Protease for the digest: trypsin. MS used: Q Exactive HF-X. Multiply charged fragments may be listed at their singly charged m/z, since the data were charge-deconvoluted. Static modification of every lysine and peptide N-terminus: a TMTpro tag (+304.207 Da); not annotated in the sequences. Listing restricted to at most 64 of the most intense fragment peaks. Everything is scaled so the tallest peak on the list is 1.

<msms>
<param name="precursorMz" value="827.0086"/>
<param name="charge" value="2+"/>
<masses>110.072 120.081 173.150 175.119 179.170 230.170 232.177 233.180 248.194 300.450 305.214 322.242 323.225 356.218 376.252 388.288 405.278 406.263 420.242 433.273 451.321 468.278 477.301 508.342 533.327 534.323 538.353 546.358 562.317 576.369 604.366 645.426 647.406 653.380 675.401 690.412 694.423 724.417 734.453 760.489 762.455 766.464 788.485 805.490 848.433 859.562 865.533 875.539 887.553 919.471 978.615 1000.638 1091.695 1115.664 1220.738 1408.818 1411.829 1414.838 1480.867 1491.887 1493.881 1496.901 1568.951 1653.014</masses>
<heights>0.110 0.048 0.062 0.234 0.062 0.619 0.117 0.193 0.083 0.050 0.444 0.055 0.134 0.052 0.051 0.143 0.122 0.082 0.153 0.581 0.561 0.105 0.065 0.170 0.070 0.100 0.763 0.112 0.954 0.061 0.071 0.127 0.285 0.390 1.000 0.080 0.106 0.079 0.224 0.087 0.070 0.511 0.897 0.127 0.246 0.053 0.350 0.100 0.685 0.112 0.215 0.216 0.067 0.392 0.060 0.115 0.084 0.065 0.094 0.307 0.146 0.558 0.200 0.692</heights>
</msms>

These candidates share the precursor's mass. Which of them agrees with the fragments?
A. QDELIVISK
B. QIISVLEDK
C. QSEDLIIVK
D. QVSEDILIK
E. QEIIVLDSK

The answer is QEIIVLDSK, option E.

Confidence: 99%
Fragment ions: 305.214: whole tag; 356.218: int(EII); 405.278: a(1); 433.273: b(1); 451.321: y(1); 534.323: a(2); 538.353: y(2); 546.358: y(7)^2; 562.317: b(2); 647.406: a(3); 653.380: y(3); 675.401: b(3); 760.489: a(4); 766.464: y(4); 788.485: b(4); 859.562: a(5); 865.533: y(5); 887.553: b(5); 978.615: y(6); 1000.638: b(6); 1091.695: y(7); 1115.664: b(7); 1220.738: y(8); 1653.014: p